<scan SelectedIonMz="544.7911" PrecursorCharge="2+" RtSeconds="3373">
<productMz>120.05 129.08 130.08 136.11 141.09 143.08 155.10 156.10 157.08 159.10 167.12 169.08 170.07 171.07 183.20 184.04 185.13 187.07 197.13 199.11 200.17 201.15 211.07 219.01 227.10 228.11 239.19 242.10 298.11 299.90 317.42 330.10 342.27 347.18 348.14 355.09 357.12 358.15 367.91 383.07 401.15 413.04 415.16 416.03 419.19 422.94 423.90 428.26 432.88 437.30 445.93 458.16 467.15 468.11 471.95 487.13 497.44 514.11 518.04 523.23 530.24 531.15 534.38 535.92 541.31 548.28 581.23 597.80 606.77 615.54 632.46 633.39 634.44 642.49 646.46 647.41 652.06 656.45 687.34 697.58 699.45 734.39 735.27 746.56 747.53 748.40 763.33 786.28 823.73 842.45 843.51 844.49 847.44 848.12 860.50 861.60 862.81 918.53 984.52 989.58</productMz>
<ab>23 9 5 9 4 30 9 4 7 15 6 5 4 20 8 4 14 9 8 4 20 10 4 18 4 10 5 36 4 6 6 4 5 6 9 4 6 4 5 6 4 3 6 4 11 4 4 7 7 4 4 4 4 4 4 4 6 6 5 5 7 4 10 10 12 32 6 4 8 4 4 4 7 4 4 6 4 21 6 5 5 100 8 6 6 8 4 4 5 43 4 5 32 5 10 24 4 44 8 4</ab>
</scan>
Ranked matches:
1. GLALWEAYR[Label:13C(6)15N(4)] [0.99]
Mods: a heavy SILAC label on R9; Calculated mass: 1087.5690 Da; Precursor mass error: -1.2 ppm; Matched intensity: 42%; Bonds covered: 7 of 8; Protein: Spliceosome associated factor 3, U4/U6 recycling protein (SART3, Q15020); Location: 224-232
Marked peaks: y1 +R[Label:13C(6)15N(4)] (185.13); y2 +Y (348.14); y3 +A (419.19); y4 +E (548.28); y5 +W (734.39); y6 +L (847.44); y7 +A (918.53); b2 +GL (171.07); b3 +A (242.10); b5 +LW (541.31); y1-H2O (167.12); y4-H2O (530.24); b5-H2O (523.23); a2 (143.08); precursor-H2O(2+) (535.92); immonium Y (136.11); immonium W (159.10); y5 isotope (735.27)

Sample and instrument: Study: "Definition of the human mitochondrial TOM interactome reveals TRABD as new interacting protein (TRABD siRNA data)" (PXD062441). The specimen is from Homo sapiens. Recorded for this sample: strain: HEK293 Flp-In T-REx; material: whole cell lysate; medium: SILAC DMEM high glucose with 10% dialyzed FBS; time: 72 h after siRNA transfection; silac mix: TRABD siRNA versus non-targeting siRNA. Peptides were generated by digestion with trypsin. Instrument: Orbitrap Ascend, HCD. MS2 resolution: low (0.5 m/z tolerance).